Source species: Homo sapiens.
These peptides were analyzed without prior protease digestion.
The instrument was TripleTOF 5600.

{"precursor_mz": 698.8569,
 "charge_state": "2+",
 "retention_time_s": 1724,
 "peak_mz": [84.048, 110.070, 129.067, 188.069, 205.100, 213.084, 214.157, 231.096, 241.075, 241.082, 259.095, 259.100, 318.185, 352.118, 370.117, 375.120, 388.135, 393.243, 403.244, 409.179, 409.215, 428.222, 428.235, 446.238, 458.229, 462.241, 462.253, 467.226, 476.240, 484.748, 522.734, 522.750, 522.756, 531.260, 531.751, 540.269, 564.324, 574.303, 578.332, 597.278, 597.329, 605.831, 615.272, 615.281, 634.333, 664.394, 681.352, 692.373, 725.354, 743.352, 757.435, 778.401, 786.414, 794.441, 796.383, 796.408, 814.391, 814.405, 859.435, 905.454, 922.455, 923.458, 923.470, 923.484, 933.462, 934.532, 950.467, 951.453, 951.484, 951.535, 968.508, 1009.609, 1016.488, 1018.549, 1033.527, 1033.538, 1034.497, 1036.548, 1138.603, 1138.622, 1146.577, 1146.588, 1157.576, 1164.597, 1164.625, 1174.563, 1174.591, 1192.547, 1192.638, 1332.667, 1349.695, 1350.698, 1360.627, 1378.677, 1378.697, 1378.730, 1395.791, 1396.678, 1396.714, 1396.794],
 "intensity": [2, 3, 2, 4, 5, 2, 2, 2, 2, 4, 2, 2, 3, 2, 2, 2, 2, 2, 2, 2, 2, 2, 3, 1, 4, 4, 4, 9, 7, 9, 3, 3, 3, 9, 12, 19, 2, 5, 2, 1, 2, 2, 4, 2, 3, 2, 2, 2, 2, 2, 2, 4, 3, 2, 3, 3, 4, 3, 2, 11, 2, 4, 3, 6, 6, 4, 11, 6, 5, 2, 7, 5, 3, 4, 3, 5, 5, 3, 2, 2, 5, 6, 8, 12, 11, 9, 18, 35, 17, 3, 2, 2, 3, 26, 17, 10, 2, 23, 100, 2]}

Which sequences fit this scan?
#1 EEEARKAHQLW | secure, 99%

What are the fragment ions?
110.070 is immonium H, 205.100 is y1, 231.096 is a2, 241.082 is b2-18, 259.095 is b2, 318.185 is y2, 388.135 is b3, 446.238 is y3, 467.226 is b8-18(2+), 476.240 is b8(2+), 531.260 is b9-18(2+), 531.751 is b9-17(2+), 540.269 is b9(2+), 615.272 is b5, 634.333 is y10(2+), 725.354 is b6-18, 786.414 is a7, 796.383 is b7-18, 814.405 is b7, 923.470 is a8, 933.462 is b8-18, 951.453 is b8, 1138.603 is y9, 1174.591 is b10-18

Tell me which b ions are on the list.
b2, b3, b5, b7, b8 and b9.